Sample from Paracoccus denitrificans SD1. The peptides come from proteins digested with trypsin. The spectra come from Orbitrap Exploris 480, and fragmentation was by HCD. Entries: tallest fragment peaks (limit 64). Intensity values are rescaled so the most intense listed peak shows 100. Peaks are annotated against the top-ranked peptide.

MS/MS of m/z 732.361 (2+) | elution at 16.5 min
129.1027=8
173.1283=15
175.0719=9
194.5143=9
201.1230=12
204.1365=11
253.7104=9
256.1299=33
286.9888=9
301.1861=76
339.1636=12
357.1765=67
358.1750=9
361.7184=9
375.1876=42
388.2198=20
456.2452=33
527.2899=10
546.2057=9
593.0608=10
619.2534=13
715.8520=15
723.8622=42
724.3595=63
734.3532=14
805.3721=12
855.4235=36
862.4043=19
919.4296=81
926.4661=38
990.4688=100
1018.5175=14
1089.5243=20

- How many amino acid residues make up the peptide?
  The peptide has 16 residues.

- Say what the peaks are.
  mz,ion
204.1365,y2
301.1861,y3
388.2198,y4
734.3532,y7
805.3721,y8
862.4043,y9
919.4296,y10
990.4688,y11
1089.5243,y12
175.0719,b2
375.1876,b4
129.1027,y1-18
926.4661,y11-64
256.1299,b3-18
357.1765,b4-18
456.2452,b5-18
527.2899,b6-18
723.8622,p-17^2
173.1283,int. VT-28
201.1230,int. VT
724.3595,p-17^2 iso1

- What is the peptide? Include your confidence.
  SSVTVAGGAM(+15.99)QASPGK [0.99]

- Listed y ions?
  y2, y3, y4, y7, y8, y9, y10, y11 and y12.

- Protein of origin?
  Outer membrane protein beta-barrel domain-containing protein (Pden_3587, A1B811), residues 139 to 154.

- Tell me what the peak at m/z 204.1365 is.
  The signal at m/z 204.1365 is annotated y2: the last 2 residues (GK), charge 1+.

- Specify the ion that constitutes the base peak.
  mz=990.4688; ion=y11; description=the last 11 residues (AGGAMQASPGK), charge 1+